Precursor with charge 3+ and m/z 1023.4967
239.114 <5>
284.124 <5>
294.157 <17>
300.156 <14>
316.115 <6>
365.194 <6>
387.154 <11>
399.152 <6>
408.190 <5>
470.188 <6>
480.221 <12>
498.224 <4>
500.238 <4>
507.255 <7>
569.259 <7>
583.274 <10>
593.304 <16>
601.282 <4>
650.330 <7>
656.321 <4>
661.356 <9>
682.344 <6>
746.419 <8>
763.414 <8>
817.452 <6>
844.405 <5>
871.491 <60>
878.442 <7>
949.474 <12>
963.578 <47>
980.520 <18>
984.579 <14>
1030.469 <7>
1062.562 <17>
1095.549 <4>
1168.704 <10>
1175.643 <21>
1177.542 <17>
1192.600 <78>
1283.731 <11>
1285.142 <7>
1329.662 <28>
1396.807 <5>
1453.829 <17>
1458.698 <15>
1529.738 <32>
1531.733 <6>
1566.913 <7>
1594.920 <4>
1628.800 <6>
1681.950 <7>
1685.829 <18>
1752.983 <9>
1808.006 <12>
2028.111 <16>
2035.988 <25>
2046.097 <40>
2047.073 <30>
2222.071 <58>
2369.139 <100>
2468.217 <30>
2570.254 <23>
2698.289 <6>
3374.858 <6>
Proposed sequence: IADAETVFWN(-17.03)GPVGVAEHPDYAGGTTAIAR
Reliability: 70%
Neutral mass: 3067.468 Da
Fragment ions: 746.419 = y8, 817.452 = y9 +A, 980.520 = y10 +Y, 1095.549 = y11 +D, 1192.600 = y12 +P, 1329.662 = y13 +H, 1458.698 = y14 +E, 1529.738 = y15 +A, 1628.800 = y16 +V, 1685.829 = y17 +G, 2035.988 = y21, 2222.071 = y22 +W, 2369.139 = y23 +F, 2468.217 = y24 +V, 1285.142 = y25 2+ +T, 2698.289 = y26 +E, 300.156 = b3 +IAD, 500.238 = b5 +AE, 601.282 = b6 +T, 365.194 = y8-NH3 2+, 656.321 = y13-H2O 2+, 583.274 = b6-H2O, 682.344 = b7-H2O, 316.115 = int DAE, 387.154 = int ADAE

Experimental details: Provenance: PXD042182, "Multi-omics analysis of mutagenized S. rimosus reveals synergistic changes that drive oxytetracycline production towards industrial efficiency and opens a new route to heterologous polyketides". The sample was obtained from Streptomyces rimosus subsp. rimosus. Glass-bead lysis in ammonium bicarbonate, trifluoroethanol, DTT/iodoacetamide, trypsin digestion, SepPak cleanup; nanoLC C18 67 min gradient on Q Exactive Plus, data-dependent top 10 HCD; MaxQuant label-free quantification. The sample was digested using trypsin. Fragments with a clear isotope pattern were recalculated as singly charged ions.